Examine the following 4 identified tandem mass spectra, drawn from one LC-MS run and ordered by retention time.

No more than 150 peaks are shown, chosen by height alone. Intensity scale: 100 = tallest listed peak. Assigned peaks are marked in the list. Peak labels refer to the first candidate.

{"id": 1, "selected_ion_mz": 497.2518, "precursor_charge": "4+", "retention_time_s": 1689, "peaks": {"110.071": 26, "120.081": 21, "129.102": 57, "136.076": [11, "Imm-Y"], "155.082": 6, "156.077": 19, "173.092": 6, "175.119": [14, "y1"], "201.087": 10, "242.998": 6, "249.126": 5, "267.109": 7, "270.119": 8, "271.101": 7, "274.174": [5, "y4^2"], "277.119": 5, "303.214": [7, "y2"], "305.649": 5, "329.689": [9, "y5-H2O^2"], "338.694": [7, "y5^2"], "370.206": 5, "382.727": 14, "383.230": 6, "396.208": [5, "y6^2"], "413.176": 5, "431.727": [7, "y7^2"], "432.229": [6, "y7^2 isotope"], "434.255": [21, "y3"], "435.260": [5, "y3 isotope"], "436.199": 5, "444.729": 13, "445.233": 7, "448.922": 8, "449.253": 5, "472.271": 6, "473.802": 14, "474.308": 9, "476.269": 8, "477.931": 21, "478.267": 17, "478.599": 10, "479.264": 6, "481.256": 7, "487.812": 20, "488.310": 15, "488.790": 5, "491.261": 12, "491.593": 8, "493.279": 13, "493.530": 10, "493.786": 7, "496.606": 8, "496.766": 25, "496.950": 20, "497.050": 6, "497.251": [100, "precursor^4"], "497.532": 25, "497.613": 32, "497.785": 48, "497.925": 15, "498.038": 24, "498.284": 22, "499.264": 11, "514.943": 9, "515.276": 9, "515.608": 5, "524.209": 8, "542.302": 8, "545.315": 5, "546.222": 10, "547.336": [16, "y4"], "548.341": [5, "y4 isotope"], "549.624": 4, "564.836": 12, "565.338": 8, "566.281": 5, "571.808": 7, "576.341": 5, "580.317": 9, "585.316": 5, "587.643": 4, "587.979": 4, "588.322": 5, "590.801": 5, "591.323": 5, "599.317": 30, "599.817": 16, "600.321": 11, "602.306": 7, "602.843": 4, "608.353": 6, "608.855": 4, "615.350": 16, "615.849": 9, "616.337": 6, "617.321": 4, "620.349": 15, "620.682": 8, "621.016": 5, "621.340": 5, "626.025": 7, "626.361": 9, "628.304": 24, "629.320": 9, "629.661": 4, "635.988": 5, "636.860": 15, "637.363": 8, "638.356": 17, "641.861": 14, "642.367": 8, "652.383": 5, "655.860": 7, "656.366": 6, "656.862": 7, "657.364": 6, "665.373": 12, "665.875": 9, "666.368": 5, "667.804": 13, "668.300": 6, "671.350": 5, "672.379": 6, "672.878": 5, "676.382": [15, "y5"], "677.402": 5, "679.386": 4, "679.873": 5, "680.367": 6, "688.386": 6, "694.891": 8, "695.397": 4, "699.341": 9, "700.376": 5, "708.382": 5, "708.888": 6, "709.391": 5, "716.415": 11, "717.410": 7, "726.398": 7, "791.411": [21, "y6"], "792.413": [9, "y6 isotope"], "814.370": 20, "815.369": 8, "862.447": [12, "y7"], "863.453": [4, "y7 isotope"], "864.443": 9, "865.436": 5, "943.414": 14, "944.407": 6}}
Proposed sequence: YIYGSRGPTEADELMKR
How sure: 0.90
Molecular formula: C86H136N24O28S | Taxon: Homo sapiens

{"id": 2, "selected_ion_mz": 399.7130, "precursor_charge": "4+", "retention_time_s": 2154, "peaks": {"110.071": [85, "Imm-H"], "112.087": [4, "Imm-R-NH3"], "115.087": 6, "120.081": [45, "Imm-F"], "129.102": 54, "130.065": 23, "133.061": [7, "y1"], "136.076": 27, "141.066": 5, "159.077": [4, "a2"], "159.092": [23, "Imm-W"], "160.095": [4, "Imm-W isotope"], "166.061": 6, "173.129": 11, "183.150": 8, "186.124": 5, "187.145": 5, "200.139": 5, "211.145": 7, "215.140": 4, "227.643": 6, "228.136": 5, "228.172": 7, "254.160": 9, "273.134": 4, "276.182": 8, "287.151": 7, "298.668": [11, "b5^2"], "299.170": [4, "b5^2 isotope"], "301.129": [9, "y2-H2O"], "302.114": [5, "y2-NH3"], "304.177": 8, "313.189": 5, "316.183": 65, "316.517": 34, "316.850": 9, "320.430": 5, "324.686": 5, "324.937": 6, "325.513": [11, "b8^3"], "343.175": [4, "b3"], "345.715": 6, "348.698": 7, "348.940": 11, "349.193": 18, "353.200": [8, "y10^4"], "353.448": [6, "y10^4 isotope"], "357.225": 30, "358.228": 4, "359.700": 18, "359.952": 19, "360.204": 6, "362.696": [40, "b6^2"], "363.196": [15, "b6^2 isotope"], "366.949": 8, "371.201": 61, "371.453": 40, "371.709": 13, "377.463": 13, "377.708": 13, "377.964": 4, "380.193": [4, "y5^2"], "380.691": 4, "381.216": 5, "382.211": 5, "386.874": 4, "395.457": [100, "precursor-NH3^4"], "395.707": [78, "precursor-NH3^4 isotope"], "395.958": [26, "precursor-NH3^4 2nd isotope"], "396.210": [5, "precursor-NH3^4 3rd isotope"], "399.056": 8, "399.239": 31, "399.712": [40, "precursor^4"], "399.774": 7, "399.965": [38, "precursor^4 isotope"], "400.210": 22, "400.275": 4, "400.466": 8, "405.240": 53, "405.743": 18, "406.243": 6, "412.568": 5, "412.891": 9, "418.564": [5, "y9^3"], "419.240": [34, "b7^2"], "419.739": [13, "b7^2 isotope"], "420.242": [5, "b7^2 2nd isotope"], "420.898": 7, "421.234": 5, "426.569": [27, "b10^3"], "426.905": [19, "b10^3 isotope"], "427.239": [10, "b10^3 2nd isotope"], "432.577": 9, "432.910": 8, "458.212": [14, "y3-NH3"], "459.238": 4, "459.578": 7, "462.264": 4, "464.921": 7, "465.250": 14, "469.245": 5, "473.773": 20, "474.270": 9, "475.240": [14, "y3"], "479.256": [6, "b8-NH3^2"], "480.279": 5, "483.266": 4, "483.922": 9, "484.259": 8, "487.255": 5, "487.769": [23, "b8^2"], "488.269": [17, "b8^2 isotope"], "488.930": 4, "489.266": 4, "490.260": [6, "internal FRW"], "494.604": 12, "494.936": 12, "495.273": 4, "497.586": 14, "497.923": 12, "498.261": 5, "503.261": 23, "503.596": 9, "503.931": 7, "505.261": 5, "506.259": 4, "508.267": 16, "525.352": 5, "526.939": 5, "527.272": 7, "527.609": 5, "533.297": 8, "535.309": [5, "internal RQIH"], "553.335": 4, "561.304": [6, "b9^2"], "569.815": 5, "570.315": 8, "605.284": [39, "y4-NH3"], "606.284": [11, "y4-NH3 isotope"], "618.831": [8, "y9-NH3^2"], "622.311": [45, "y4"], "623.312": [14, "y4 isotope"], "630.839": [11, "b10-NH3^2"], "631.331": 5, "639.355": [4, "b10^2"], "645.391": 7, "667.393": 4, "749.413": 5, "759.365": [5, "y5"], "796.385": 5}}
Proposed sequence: ADRPRQIHFRWN
How sure: 0.99
Molecular formula: C71H106N26O17 | Taxon: Homo sapiens

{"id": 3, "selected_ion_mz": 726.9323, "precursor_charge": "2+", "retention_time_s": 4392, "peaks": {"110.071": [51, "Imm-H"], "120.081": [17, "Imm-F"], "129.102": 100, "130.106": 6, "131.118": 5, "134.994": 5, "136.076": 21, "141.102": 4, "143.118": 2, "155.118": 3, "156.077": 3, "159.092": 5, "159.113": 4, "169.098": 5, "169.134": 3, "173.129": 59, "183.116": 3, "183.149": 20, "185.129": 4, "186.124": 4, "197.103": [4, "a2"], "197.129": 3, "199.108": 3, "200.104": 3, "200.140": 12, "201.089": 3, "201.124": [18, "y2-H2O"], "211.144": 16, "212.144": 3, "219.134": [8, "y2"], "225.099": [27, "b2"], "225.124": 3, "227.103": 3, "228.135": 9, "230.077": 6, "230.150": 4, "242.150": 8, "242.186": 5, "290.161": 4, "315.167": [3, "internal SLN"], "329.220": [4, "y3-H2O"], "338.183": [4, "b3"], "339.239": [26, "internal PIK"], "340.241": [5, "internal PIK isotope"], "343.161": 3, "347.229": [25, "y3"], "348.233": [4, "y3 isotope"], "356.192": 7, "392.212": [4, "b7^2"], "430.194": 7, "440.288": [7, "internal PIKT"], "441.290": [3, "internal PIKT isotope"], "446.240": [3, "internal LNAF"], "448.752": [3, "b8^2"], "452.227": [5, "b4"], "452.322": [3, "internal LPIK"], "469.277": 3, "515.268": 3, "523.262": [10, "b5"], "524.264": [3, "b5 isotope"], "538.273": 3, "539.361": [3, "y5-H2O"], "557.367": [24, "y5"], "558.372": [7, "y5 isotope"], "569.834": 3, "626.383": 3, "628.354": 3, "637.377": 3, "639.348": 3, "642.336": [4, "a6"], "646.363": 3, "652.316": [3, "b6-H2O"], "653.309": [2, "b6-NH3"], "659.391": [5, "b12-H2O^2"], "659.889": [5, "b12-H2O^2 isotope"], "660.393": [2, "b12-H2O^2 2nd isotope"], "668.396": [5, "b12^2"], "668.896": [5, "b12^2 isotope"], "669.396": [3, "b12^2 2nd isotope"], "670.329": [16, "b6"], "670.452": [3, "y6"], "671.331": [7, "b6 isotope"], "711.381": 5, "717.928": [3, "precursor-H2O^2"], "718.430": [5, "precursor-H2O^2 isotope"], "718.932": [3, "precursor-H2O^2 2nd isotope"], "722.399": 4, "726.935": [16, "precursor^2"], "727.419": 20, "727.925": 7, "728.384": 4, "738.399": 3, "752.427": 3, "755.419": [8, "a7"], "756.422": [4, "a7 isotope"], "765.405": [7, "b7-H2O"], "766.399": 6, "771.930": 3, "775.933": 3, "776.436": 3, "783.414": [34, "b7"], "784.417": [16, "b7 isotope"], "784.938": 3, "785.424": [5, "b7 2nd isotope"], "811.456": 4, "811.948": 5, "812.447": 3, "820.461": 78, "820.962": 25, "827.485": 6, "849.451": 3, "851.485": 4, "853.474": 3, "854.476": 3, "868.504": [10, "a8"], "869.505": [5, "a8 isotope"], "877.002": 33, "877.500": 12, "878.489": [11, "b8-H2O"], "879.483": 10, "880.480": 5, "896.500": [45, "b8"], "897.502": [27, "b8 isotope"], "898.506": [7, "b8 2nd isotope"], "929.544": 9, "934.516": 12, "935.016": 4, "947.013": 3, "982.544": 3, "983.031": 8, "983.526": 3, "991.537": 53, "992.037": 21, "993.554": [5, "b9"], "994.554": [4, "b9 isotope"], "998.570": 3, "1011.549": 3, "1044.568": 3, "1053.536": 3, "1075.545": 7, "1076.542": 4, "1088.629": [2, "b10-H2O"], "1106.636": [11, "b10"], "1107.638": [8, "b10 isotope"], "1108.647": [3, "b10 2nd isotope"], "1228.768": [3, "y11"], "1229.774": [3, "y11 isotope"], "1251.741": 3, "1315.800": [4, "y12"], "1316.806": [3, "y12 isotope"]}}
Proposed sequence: HSLNAFLLPIKTV
How sure: 0.99
Molecular formula: C69H113N17O17 | Taxon: Homo sapiens

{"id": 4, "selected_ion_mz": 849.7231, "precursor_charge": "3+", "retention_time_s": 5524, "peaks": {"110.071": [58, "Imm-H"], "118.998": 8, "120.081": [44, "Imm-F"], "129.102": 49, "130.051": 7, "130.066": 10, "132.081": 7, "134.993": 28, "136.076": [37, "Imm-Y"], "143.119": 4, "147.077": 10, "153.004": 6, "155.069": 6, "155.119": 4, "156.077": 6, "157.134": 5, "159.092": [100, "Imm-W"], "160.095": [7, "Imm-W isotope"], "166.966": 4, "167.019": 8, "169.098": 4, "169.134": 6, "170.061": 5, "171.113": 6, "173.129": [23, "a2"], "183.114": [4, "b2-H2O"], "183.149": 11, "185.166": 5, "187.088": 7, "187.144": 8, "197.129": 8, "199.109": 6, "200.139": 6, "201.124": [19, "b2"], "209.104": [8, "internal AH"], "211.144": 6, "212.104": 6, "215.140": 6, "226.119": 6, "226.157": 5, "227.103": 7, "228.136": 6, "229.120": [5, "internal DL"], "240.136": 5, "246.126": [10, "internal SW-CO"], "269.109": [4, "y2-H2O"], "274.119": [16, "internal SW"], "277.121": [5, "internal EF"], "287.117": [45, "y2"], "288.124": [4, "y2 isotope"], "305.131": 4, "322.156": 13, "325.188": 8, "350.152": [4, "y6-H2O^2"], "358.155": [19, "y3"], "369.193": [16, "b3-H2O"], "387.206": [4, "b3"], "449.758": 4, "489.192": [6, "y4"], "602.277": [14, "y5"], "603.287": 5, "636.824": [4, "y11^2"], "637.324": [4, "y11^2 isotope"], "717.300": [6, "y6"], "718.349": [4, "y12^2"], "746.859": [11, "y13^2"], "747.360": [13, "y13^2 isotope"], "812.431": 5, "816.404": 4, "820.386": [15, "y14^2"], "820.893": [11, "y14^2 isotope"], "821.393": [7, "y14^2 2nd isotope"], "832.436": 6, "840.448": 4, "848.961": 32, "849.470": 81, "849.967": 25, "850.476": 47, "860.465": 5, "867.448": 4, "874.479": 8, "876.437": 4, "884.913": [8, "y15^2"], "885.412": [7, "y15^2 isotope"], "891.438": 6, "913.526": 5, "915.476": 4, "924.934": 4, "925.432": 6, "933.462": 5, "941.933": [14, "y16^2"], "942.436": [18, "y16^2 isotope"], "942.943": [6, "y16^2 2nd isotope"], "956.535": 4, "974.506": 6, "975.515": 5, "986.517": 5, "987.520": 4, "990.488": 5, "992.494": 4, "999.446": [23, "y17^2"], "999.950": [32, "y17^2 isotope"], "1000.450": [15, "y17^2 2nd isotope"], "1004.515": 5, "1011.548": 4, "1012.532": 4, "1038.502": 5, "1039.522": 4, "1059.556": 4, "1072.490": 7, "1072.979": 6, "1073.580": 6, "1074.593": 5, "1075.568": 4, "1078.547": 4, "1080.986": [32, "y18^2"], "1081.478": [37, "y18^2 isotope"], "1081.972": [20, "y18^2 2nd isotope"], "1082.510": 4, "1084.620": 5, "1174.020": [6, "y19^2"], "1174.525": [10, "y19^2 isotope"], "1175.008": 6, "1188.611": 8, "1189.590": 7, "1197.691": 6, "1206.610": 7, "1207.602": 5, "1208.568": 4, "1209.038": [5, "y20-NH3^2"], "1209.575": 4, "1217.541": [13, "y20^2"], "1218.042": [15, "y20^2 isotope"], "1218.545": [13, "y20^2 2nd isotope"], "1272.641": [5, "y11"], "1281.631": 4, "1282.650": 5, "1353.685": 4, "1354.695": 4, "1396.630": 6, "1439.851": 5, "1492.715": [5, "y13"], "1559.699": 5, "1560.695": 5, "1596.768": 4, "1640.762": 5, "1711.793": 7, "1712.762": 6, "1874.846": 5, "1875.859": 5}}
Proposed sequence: ISWYDNEFGYSNRVVDLMAHM
How sure: 0.99
Molecular formula: C114H163N29O34S2 | Taxon: Homo sapiens

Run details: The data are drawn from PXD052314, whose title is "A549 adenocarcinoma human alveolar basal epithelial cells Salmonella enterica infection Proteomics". Organisms in this study: Escherichia coli and Homo sapiens. Sample details: strain: A549; material: cells. Sample preparation did not include digestion with a protease. Acquisition details: instrument Orbitrap Exploris 480, fragmentation HCD.